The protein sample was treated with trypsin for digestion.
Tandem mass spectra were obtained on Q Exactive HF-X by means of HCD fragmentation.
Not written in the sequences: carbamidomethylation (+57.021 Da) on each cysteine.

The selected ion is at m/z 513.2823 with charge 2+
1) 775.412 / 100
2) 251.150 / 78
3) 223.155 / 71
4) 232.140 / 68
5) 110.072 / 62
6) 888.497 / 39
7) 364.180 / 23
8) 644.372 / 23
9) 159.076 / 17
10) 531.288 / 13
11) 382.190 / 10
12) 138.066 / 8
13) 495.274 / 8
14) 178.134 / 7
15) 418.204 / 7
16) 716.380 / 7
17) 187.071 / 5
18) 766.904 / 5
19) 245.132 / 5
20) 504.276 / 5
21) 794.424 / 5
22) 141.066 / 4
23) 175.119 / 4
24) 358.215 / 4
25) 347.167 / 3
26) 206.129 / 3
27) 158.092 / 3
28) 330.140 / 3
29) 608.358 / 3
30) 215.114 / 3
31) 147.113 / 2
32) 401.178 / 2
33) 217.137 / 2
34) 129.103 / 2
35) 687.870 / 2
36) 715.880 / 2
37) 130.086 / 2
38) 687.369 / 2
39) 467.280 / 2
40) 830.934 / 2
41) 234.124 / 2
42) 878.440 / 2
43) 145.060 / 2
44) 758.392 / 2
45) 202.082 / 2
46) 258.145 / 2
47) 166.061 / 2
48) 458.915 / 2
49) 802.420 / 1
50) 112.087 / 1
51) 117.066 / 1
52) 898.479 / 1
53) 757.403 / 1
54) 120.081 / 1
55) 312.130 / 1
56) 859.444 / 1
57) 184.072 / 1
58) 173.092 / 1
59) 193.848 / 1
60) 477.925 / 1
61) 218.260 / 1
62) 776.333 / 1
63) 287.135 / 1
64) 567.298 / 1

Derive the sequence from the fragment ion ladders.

The 2+ precursor at m/z 513.2823 corresponds to a neutral mass of 1024.550 Da.

y ladder, starting at 19.018 for water plus a proton, read from the C-terminus:
y1 175.119: +156.101 = R
y2 232.140: +57.021 = G
y3 347.167: +115.027 = D
y4 418.204: +71.037 = A
y5 531.288: +113.084 = L/I
y6 644.372: +113.084 = L/I
y7 775.412: +131.040 = M
y8 888.497: +113.085 = L/I
Final y -> MH+: 137.06 = H

Beginning at a proton (1.007), read the b ions from the N-terminus:
b2 251.150: +250.143 = perhaps H + L/I (order unknown)
b3 382.190: +131.040 = M
b4 495.274: +113.084 = L/I
b5 608.358: +113.084 = L/I
b(n) 794.424: +186.066 = perhaps W, or A + D, or E + G (order unknown)
Spacing between the final b ion and MH+ minus water: 213.12 = perhaps G + R, or N + V (order unknown)

Peptide: HLMLLADGR | calculated mass: 1024.549 Da. These steps cannot tell L from I.

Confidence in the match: 99%
Annotated peaks: y7 = 775.41, b2 = 251.15, a2 = 223.16, y2 = 232.14, H immonium = 110.07, y8 = 888.50, b3-H2O = 364.18, y6 = 644.37, int AD-CO = 159.08, y5 = 531.29, b3 = 382.19, b4 = 495.27, y4 = 418.20, int AD = 187.07, int LM = 245.13, precursor-H2O++ = 504.28, b7 = 794.42, y1 = 175.12, int LML = 358.22, y3 = 347.17, y1-NH3 = 158.09, y3-NH3 = 330.14, b5 = 608.36, y2-NH3 = 215.11, y4-NH3 = 401.18, int LM-CO = 217.14, a4 = 467.28, y7-NH3 = 758.39, R-NH3 immonium = 112.09, y7-H2O = 757.40